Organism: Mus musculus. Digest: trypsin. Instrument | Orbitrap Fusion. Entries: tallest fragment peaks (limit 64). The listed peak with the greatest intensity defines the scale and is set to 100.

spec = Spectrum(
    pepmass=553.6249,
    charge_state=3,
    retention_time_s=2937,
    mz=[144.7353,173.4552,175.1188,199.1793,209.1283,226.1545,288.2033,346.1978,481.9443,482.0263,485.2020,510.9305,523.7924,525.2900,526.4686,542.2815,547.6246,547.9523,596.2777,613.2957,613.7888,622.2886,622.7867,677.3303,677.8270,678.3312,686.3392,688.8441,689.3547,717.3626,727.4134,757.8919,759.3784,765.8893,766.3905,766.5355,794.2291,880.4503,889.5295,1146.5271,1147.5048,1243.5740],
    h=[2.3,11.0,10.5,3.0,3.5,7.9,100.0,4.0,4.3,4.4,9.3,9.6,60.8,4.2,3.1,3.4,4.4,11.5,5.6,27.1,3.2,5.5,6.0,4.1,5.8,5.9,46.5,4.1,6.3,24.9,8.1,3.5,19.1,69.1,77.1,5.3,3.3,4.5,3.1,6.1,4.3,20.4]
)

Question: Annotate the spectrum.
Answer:
175.1188  y1 +R
288.2033  y2 +L
727.4134  y6
523.7924  y8 2+ +YR
688.8441  y11 2+ +TND
717.3626  y12 2+ +G
765.8893  y13 2+ +P
510.9305  y13 3+
226.1545  b2 +KP
613.2957  b6
686.3392  b12 2+
209.1283  b2-NH3
677.3303  b12-H2O 2+
677.8270  b12-NH3 2+
547.6246  parent-H2O 3+
547.9523  parent-NH3 3+
485.2020  internal PGTND
678.3312  b12-NH3 2+ isotope
766.3905  y13 2+ isotope

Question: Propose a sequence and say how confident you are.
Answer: KPGTNDYRPVQDLR
Certainty: confident